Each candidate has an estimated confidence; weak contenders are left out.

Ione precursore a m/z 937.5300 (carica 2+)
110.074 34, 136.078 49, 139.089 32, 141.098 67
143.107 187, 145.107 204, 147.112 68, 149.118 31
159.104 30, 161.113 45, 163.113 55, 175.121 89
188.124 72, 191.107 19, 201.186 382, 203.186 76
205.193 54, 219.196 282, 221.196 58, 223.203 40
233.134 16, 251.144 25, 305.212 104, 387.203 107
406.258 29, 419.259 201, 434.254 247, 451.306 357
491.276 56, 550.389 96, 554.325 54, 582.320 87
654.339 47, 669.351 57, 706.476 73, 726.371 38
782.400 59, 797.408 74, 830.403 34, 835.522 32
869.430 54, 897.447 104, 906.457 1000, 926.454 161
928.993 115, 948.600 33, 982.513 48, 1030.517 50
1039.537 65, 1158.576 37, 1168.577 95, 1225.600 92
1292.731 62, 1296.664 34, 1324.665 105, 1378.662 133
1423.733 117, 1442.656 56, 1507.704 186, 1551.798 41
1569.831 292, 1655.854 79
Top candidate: (itraq8)-NYSGAELEGVVK(itraq8) (0.99)
Chemical formula: C69[13C]14H136N20[15N]2O26
Observed mass: 1873.045 Da
Residues the ladder does not order: none
Peak identities: imm Y 136.078, tag ion 305.212, b1 419.259, y2 550.389, a2 554.325, b2 582.320, b3 669.351, y4 706.476, b4 726.371, b5 797.408, y5 835.522, b6 926.454, y6 948.600, b7 1039.537, b8 1168.577, b9 1225.600, y10 1292.731, a10 1296.664, b10 1324.665, b11 1423.733

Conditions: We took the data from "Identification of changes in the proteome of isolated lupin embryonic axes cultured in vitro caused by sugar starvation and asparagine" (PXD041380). The study covers Lupinus albus and Lupinus mutabilis. Conditions of this sample: material: embryonic axes; time: 96 h in vitro culture; medium: Heller medium. Proteolysis: trypsin. Acquisition instrument: Q Exactive.